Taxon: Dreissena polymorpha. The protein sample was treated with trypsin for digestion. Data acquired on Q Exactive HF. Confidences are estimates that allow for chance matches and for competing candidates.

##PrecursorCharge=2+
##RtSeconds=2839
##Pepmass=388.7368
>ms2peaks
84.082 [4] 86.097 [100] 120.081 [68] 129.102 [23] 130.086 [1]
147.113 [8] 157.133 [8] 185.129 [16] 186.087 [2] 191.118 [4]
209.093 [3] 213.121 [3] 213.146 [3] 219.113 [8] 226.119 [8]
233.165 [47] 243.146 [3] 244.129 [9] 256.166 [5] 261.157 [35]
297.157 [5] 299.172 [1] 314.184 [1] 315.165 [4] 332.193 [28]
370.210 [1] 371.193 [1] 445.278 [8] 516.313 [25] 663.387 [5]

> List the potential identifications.
LFALANK, 0.99

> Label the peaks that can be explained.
{"86.097": "imm(L/I)", "120.081": "imm(F)", "233.165": "a2", "261.157": "b2", "332.193": "b3", "516.313": "b5", "129.102": "y1-18", "185.129": "int AL", "244.129": "y2-17", "157.133": "int AL-28", "445.278": "b4", "147.113": "y1", "219.113": "int FA", "663.387": "y6", "256.166": "int ALA", "84.082": "imm(K-17)", "191.118": "int FA-28", "315.165": "y3-17", "243.146": "b2-18", "186.087": "int AN", "299.172": "int LAN", "130.086": "y1-17", "314.184": "b3-18"}

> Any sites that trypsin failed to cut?
No site was missed.

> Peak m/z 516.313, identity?
The peak at m/z 516.313 is the ion b5, which here means the first 5 residues (LFALA), charge 1+.

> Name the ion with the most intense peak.
The signal at m/z 86.097 is annotated imm(L/I): the immonium ion of leucine or isoleucine.